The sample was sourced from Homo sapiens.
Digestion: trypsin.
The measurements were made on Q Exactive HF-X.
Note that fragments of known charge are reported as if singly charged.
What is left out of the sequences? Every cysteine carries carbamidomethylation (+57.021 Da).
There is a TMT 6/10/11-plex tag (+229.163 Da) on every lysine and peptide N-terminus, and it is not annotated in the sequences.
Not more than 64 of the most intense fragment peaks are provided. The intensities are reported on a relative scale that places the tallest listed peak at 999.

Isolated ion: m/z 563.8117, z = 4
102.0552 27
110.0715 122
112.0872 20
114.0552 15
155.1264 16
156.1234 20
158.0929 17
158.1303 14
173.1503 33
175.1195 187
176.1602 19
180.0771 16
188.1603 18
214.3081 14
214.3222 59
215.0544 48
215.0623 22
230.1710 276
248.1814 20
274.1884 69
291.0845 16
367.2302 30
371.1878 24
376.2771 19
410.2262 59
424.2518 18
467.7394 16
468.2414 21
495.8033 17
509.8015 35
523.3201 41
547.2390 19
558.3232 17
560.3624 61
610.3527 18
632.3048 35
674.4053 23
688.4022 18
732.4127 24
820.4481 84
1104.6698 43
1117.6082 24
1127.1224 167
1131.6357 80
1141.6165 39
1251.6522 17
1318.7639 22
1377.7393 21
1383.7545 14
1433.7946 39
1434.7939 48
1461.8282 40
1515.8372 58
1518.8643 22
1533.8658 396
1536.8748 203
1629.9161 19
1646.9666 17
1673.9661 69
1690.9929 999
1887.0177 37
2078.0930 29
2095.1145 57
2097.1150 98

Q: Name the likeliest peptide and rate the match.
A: HGVSHKVDDSSGSIGRR
Match probability: 99%

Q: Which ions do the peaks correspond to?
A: 110.0715 -> immonium H; 112.0872 -> immonium R-NH3; 158.0929 -> y1-NH3; 175.1195 -> y1; 230.1710 -> cleaved tag; 367.2302 -> b1; 410.2262 -> y8++; 424.2518 -> b2; 467.7394 -> y9++; 523.3201 -> b3; 610.3527 -> b4; 732.4127 -> y7; 1104.6698 -> b6; 1318.7639 -> b8; 1433.7946 -> b9; 1434.7939 -> b9 13C

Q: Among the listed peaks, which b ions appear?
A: b1, b2, b3, b4, b6, b8 and b9.

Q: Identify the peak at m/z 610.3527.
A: The m/z 610.3527 peak is b4, meaning the first 4 residues (HGVS), charge 1+.